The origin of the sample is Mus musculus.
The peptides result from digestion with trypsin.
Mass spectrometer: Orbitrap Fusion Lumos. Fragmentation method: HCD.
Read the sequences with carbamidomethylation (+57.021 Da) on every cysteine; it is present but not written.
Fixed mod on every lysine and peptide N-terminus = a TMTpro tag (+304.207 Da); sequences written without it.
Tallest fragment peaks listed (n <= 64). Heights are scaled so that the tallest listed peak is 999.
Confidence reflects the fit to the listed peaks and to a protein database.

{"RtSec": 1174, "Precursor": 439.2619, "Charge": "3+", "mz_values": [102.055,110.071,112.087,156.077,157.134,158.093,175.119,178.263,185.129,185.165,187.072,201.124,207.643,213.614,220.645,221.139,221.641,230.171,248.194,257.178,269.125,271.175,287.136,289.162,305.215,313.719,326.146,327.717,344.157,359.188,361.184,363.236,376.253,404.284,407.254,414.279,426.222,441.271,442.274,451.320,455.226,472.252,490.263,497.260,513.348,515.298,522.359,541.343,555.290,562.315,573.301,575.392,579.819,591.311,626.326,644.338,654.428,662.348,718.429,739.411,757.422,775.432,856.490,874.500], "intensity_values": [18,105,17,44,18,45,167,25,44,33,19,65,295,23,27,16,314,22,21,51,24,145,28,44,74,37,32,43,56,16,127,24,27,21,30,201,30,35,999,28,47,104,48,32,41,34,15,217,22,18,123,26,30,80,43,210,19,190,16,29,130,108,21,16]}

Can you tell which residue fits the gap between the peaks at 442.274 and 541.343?
The residue matching the gap of 99.069 is valine (V), residue mass 99.068.

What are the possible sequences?
HVITLGSER
Estimated confidence: 0.85

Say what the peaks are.
102.055 -> immonium E, 110.071 -> immonium H, 112.087 -> immonium R-NH3, 158.093 -> y1-NH3, 175.119 -> y1, 221.641 -> b1 2+, 271.175 -> b2 2+, 287.136 -> y2-NH3, 305.215 -> whole tag, 327.717 -> b3 2+, 414.279 -> a1, 442.274 -> b1, 513.348 -> a2, 541.343 -> b2, 644.338 -> y6-H2O, 654.428 -> b3, 662.348 -> y6, 757.422 -> y7-H2O, 775.432 -> y7, 856.490 -> y8-H2O, 874.500 -> y8

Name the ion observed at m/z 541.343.
m/z 541.343 corresponds to b2, i.e. the first 2 residues (HV), charge 1+.

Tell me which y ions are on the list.
y1, y6, y7 and y8.

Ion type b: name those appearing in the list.
b1, b2 and b3.

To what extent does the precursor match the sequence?
By calculation the m/z is 439.2600, which means an error of +4.4 ppm.